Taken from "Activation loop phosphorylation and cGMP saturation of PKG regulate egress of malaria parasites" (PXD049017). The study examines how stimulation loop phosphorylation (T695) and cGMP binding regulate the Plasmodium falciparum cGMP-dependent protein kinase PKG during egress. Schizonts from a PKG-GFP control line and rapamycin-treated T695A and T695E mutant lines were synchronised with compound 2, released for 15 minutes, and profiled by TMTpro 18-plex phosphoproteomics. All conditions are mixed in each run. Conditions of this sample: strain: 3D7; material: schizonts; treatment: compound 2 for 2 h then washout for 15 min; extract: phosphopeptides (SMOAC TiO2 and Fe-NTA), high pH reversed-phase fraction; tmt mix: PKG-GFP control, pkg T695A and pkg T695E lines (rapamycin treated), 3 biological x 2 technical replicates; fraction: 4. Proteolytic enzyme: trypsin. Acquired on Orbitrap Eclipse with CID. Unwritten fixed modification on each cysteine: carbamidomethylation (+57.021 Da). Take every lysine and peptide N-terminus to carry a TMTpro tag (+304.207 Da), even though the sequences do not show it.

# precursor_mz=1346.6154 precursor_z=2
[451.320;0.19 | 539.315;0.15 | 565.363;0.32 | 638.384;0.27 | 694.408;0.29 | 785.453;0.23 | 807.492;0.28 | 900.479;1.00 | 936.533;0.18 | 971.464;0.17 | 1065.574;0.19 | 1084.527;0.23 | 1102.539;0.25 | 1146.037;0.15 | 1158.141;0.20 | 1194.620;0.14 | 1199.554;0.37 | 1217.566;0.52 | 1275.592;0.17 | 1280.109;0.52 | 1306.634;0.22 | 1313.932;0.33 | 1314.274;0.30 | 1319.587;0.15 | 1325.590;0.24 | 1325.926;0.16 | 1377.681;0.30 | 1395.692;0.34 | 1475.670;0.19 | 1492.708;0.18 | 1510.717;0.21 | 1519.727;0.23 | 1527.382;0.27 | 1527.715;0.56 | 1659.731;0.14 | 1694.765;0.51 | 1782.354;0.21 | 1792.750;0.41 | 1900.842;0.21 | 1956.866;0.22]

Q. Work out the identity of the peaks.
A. 900.479 = b5, 1217.566 = b8, 1694.765 = y12-H3PO4, 1792.750 = y12, 1199.554 = b8-H2O, 565.363 = y2, 1377.681 = y9-H3PO4, 694.408 = y3, 807.492 = y4, 638.384 = b3, 1102.539 = b7, 1084.527 = b7-H2O, 785.453 = b4, 1956.866 = y14-H3PO4, 1900.842 = b14-H3PO4, 1065.574 = y6, 1475.670 = y9, 451.320 = y1, 936.533 = y5, 1492.708 = y10-H3PO4, 539.315 = b2, 1194.620 = y7

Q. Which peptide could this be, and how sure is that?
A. FSVFDSDDNS[+79.9663]EEEIENK
Confidence: near certain, 99%

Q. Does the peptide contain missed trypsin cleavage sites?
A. Missed cleavages: none.